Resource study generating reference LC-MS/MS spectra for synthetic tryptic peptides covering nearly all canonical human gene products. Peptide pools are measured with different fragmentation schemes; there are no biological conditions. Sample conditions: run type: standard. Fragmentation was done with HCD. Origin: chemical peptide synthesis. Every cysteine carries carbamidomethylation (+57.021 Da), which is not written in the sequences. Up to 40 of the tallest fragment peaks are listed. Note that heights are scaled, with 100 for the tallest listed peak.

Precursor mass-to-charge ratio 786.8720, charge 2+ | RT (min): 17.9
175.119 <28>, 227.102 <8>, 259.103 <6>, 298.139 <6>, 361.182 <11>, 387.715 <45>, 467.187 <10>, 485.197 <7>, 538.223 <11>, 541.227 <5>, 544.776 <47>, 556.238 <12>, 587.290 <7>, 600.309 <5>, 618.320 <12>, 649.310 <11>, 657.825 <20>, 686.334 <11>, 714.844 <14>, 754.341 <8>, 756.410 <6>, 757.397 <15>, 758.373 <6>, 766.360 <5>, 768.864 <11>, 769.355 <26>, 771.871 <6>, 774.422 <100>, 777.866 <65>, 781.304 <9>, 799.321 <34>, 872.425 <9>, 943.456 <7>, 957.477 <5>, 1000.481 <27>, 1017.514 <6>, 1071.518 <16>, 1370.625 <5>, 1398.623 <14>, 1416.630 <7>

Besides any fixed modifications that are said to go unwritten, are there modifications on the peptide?
No modification to report.

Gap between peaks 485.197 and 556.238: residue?
The observed gap, 71.041, agrees with the residue mass of alanine (A), 71.037.

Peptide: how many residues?
17 amino acid residues.

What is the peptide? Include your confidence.
GSGGPEAGADGLSRGER (very high)

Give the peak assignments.
175.119 y1+
227.102 PE internal
259.103 b4+
298.139 PEA internal
361.182 y3+
467.187 b6-H2O+
485.197 b6+
538.223 b7-H2O+
541.227 PEAGAD internal
544.776 y11++
556.238 b7+
587.290 y5-NH3+
649.310 y13-NH3++
657.825 y13++
686.334 y14++
714.844 y15++
756.410 y7-H2O+
757.397 y7-NH3+
774.422 y7+
777.866 precursor-H2O++
781.304 b10-H2O+
799.321 b10+
872.425 y8-NH3+
943.456 y9-NH3+
1000.481 y10-NH3+
1017.514 y10+
1071.518 y11-NH3+
1370.625 a16+
1398.623 b16+

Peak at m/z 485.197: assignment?
The ion b6+ accounts for m/z 485.197: the first 6 residues (GSGGPE), charge 1+.

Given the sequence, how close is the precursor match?
We calculate m/z 786.8717, so the error is +0.4 ppm.